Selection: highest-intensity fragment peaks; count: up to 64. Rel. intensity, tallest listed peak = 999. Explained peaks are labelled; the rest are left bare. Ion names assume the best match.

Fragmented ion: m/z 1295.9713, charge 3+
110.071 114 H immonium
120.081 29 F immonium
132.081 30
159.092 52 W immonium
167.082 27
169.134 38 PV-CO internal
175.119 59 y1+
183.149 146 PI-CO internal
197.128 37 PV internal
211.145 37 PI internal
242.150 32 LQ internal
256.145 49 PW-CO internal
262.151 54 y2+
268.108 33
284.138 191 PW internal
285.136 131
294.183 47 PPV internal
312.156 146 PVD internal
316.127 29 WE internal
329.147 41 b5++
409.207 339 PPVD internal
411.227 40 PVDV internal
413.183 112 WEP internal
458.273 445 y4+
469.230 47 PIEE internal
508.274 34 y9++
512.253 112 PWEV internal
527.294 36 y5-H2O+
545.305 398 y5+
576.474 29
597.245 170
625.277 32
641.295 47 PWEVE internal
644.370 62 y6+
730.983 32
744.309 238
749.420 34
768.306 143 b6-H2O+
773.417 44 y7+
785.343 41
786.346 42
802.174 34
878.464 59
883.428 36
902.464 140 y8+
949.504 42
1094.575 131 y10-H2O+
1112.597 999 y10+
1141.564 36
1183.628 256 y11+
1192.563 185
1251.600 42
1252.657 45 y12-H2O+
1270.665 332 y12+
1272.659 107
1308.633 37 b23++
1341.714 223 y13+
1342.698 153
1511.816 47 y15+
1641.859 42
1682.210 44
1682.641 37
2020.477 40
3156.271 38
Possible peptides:
1. (ac)-FHSGWEPPVDVLQEAPWEVEGLASAPIEEVSPVSR, probable, 90%
Modifications: acetylation on the N-terminus
Theoretical neutral mass: 3884.8897 Da
Explained intensity: 75%
Backbone bonds with an ion: 14 of 34
Protein match: Epidermal growth factor receptor kinase substrate 8-like protein 2 (EPS8L2, Q9H6S3)
Measured neutral mass: 3884.892 Da
Order taken from the database: F1-W5, E6-E20, G21-L22, P32-V33

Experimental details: Species: Homo sapiens. Proteins were proteolysed with trypsin. Tandem mass spectra were obtained by HCD.